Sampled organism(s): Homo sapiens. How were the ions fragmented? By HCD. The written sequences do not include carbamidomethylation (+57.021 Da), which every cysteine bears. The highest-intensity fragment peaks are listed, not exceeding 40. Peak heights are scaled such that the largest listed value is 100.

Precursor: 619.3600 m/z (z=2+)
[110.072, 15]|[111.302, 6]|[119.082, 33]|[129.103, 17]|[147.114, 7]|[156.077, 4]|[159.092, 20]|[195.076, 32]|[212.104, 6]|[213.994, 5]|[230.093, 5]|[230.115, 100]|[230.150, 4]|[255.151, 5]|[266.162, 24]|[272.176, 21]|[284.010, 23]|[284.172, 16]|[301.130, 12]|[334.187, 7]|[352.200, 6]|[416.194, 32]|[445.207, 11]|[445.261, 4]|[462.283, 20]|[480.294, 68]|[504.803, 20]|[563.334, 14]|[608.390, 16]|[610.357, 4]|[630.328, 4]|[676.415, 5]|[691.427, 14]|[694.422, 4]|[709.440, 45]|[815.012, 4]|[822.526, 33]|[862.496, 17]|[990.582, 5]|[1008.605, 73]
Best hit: TQWITKPVHK [confident, 99%]
Mods: none; Elemental formula: C58H92N16O14; Calculated monoisotopic mass: 1236.6979 Da; Matched intensity: 72%; Cleavages seen: 7 of 9
Ions assigned: 110.072 [imm. H] | 129.103 [y1-H2O] | 147.114 [y1] | 159.092 [imm. W] | 212.104 [b2-H2O] | 230.115 [b2] | 230.150 [int TK] | 266.162 [y2-H2O] | 284.172 [y2] | 334.187 [int PVH] | 416.194 [b3] | 462.283 [y4-H2O] | 480.294 [y4] | 504.803 [y8++] | 608.390 [y5] | 610.357 [prec-H2O++] | 630.328 [b5] | 691.427 [y6-H2O] | 709.440 [y6] | 822.526 [y7] | 1008.605 [y8]